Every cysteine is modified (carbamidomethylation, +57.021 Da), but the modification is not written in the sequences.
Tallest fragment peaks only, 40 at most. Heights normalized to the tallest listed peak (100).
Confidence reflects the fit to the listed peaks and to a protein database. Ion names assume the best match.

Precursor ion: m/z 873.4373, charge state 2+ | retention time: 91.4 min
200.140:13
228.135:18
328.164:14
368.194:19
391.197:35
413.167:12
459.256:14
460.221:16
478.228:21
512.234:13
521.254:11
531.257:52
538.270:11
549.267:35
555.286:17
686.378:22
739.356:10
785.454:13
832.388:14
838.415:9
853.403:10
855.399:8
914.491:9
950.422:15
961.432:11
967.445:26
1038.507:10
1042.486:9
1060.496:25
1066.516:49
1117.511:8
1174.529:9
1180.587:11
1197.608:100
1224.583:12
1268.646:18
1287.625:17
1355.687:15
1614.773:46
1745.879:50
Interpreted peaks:
- y(4), 459.256
- y(7), 686.378
- y(8), 785.454
- y(9), 914.491
- y(12), 1197.608
- y(13), 1268.646
- y(14), 1355.687
- b(2), 228.135
- b(3), 391.197
- b(4), 478.228
- b(5), 549.267
- b(8), 832.388
- b(9), 961.432
- b(10), 1060.496
- b(11), 1117.511
- b(12), 1174.529
- b(13), 1287.625
- b(16), 1614.773
- y(12)-NH3, 1180.587
- b(4)-H2O, 460.221
- b(5)-H2O, 531.257
- b(10)-H2O, 1042.486
- a(2), 200.140
- prec, 1745.879
- internal-NNV, 328.164
- internal-PGEE, 413.167
- internal-PGEEV, 512.234
Top candidate: NLYSAPGEEVGGINNVL
How sure: very strong, 99%
Not ruled out: none
Mods: none
Chemical formula: C76H120N20O27
Error: -1.8 ppm
Backbone bonds with an ion: 11 of 16
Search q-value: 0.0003
Residues the ladder does not order: N1-L2, P6-E8, N14-V16

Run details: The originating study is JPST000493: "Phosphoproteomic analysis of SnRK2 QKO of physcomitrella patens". Recorded for this sample: organism: Physcomitrella patens. The sample was digested using trypsin. What were the spectra measured on? TripleTOF 5600.